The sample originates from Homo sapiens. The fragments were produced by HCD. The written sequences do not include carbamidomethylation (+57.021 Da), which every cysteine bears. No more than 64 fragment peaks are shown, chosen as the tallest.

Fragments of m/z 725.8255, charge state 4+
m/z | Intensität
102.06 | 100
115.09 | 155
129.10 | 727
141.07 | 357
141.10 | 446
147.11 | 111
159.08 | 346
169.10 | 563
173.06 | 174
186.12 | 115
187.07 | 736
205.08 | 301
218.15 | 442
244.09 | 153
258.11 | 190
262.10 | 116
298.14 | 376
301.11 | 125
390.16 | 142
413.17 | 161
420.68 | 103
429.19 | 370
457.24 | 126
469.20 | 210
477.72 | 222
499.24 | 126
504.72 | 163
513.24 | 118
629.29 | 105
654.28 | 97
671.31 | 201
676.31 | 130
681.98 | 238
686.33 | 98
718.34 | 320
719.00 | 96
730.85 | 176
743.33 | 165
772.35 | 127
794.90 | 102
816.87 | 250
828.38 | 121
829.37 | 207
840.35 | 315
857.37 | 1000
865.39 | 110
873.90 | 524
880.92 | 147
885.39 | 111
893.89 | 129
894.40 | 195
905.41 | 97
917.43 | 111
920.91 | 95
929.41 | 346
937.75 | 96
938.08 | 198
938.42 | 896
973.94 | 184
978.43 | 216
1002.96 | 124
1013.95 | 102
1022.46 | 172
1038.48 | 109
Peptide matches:
1. ADAGKEGNNPAENGDAKTDQAQKAEGAGDA (almost certain)
PTMs: none
Chemical formula: C114H182N38O51
Calculated mass: 2899.2816 Da
Mass error: -3.0 ppm
Matched intensity: 74%
Cleavages seen: 16 of 29
Residues whose order the peaks leave open: A1-D2, G4-G7, G14-D15, A16-Q20, A21-Q22, K23-E25, G26-A27
Fragment matches: b9 857.37, y19^2 938.42, b2 187.07, int PA 169.10, y18^2 873.90, int PA-CO 141.10, int PAE 298.14, b9^2 429.19, a2 159.08, y19-H2O^2 929.41, y8 718.34, b9-NH3 840.35, y2 205.08, y17^2 816.87, y21^3 681.98, b10^2 477.72, b10-NH3^2 469.20, y9-NH3 829.37, b29^3+i 938.08, b3 258.11, y20^2 973.94, y15^2 730.85, int GD 173.06, y21^2 1022.46, b8 743.33, b11-NH3^2 504.72, y3-H2O 244.09, y5 390.16, int QKAE 457.24, int EGN 301.11, y9-H2O 828.38, b11^2 513.24, y3 262.10, int GK 186.12, y10 917.43, y18-NH3^2 865.39, b7 629.29, b9-NH3^2 420.68, y21-NH3^2 1013.95, immonium E 102.06, y14-H2O^2 686.33, b14-H2O^2 654.28, y28^3 905.41, b29^3 937.75